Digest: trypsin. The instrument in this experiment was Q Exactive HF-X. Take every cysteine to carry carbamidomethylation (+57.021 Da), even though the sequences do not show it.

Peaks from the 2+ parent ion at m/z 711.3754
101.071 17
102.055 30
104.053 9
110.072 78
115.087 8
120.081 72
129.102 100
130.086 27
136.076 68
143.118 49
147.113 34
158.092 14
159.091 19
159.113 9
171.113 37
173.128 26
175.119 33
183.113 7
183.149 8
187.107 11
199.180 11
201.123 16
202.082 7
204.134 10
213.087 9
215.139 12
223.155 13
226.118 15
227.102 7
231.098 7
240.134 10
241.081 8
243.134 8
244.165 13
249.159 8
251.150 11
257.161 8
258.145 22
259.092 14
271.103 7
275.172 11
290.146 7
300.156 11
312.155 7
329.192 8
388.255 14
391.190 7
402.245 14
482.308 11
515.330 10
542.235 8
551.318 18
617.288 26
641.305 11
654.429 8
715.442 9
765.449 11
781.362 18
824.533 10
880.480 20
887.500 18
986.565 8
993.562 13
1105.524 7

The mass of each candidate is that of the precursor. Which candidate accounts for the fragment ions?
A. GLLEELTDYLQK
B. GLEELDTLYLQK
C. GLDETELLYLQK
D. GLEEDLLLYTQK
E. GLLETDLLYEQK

B. Matched b and y ions by option: 6 for A, 9 for B, 5 for C, 6 for D and 3 for E.

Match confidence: 99%
Labelled peaks: 147.113 = y1; 275.172 = y2; 388.255 = y3; 551.318 = y4; 765.449 = y6; 880.480 = y7; 993.562 = y8; 171.113 = b2; 300.156 = b3; 129.102 = y1-H2O; 130.086 = y1-NH3; 257.161 = y2-H2O; 258.145 = y2-NH3; 143.118 = a2; 101.071 = Imm-Q; 102.055 = Imm-E; 136.076 = Imm-Y